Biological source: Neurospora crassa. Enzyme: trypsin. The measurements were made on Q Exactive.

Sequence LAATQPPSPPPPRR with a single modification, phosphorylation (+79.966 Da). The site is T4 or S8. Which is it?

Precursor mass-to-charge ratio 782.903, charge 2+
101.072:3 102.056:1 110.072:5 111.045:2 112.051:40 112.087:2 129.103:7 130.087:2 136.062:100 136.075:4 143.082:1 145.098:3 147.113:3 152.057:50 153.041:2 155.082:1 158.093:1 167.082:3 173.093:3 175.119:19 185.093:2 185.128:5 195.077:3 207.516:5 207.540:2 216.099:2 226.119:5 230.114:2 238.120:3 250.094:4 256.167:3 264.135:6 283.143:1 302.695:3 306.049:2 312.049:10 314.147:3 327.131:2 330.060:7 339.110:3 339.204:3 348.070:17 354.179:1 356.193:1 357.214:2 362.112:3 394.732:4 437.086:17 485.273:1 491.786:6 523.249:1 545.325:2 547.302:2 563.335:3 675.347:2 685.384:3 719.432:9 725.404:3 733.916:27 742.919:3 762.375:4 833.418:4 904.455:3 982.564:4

The ions b4+ at 357.214 and b5+ at 485.273 fit S8 and not T4. LAATQPPS[+79.9663]PPPPRR, modified at S8.

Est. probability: 0.99
Ions assigned: 175.119 -> y1+ | 719.432 -> y6+ | 185.128 -> b2+ | 256.167 -> b3+ | 357.214 -> b4+ | 485.273 -> b5+ | 158.093 -> y1-NH3+ | 394.732 -> y7-H3PO4++ | 982.564 -> y9-H3PO4+ | 491.786 -> y9-H3PO4++ | 339.204 -> b4-H2O+ | 733.916 -> prec-H3PO4++ | 101.072 -> Q immonium | 112.087 -> R-NH3 immonium